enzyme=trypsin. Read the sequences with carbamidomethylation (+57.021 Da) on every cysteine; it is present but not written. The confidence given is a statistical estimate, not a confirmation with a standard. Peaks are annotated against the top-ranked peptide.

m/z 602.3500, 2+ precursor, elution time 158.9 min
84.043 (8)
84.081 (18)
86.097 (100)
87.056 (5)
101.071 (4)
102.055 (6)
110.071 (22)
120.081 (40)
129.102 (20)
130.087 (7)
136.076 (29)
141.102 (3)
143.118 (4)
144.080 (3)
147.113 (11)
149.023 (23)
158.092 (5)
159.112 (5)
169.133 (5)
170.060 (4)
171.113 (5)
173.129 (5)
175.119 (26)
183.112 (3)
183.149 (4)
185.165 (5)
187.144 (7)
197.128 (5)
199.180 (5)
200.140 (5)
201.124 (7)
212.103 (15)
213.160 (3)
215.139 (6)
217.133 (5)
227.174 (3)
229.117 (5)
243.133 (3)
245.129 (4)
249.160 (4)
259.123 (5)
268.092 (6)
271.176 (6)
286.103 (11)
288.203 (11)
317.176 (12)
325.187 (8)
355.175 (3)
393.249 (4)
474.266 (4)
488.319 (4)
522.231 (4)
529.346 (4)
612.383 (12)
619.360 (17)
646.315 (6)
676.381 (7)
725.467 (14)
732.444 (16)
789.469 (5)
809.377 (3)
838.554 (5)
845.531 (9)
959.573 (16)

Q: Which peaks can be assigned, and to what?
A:
imm L/I: 86.097
imm F: 120.081
y1: 175.119
y5: 619.360
y8: 959.573
y6: 732.444
PN internal: 212.103
y2: 288.203
y7: 845.531
PNL internal: 325.187
TV internal: 201.124
y2-17: 271.176
a2: 217.133
imm N: 87.056
TV-28 internal: 173.129
y1-17: 158.092
LL-28 internal: 199.180
VI-28 internal: 185.165
b2: 245.129
y4: 488.319
VI internal: 213.160
LL internal: 227.174
TV-18 internal: 183.112

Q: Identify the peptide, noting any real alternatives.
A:
1) FPNLLMTVIR, high